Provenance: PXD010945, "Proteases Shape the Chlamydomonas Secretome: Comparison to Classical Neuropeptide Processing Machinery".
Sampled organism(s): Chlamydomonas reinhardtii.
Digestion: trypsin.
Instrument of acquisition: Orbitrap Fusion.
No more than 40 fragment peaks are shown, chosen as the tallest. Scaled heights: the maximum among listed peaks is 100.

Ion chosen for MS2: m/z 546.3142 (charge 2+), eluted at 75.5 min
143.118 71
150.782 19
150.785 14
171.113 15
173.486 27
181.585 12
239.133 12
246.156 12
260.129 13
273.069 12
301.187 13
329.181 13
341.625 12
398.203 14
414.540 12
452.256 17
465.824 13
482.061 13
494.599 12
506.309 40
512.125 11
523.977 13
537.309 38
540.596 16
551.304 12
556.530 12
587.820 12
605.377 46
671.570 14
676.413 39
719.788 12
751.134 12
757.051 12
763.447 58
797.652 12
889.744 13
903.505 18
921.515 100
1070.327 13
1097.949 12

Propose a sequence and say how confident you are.
GLGTSAVFIAR (very high)

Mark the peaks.
246.16 y2; 506.31 y4; 605.38 y5; 676.41 y6; 763.45 y7; 921.52 y9; 171.11 b2; 329.18 b4; 903.51 y9-H2O; 452.26 y9-H2O 2+; 398.20 b5-H2O; 143.12 a2; 301.19 a4; 537.31 prec-H2O 2+

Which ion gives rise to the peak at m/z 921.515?
The ion y9 accounts for m/z 921.515: the last 9 residues (GTSAVFIAR), charge 1+.

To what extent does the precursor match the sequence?
The error is +0.3 ppm relative to the theoretical m/z of 546.3140.

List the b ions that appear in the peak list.
b2 and b4.